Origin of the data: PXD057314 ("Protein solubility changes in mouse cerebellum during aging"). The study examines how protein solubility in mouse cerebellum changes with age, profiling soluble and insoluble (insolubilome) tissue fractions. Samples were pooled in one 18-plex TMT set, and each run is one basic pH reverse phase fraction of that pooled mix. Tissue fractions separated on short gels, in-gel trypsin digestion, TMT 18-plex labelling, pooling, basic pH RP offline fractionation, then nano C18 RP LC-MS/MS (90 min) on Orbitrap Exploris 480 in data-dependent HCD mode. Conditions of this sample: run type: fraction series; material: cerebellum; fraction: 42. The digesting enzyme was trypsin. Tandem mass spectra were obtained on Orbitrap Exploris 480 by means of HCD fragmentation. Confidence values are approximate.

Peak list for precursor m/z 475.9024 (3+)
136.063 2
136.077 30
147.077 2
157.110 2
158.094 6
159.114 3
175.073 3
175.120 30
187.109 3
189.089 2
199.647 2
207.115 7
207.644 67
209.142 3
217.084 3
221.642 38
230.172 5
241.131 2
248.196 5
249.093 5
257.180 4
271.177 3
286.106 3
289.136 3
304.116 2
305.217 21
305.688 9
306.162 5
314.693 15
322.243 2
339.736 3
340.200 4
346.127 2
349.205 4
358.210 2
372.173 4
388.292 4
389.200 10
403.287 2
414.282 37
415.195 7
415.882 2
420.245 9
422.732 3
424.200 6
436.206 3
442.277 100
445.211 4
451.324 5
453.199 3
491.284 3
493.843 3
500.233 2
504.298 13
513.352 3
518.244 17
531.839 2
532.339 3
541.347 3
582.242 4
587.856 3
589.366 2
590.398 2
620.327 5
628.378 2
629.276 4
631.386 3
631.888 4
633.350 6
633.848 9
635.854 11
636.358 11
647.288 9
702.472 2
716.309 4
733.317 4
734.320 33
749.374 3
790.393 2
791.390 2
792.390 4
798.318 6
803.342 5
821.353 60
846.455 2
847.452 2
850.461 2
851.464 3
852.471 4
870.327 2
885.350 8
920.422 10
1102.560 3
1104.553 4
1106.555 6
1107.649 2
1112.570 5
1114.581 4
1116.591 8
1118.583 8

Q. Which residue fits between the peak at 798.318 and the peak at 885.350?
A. The interval measures 87.032 and matches serine (S), residue mass 87.032.

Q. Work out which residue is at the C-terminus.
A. Arginine, symbol R.

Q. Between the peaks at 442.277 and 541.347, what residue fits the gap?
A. The gap equals 99.070 and corresponds to valine (V), which has a residue mass of 99.068.

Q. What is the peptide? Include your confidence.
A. [+304.2071]-HVSSEEM[+15.9949]MR
Confidence: 98%

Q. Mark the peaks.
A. y1-H2O 157.110; y1-NH3 158.094; y1 175.120; b1++ 221.642; b2++ 271.177; SSE-H2O internal 286.106; y2-NH3 289.136; SSE internal 304.116; intact tag 305.217; b3-H2O++ 305.688; y2 306.162; b3++ 314.693; SEE internal 346.127; b4-H2O++ 349.205; b4++ 358.210; y3-CH4SO 389.200; a1 414.282; b5++ 422.732; b1 442.277; y3 453.199; a2 513.352; y4-CH4SO 518.244; b2 541.347; y4 582.242; b3 628.378; y5-CH4SO 647.288; y6-CH4SO 734.320; y6 798.318; y7-CH4SO 821.353; y7 885.350; y8-CH4SO 920.422

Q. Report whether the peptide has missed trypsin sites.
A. Count: 0.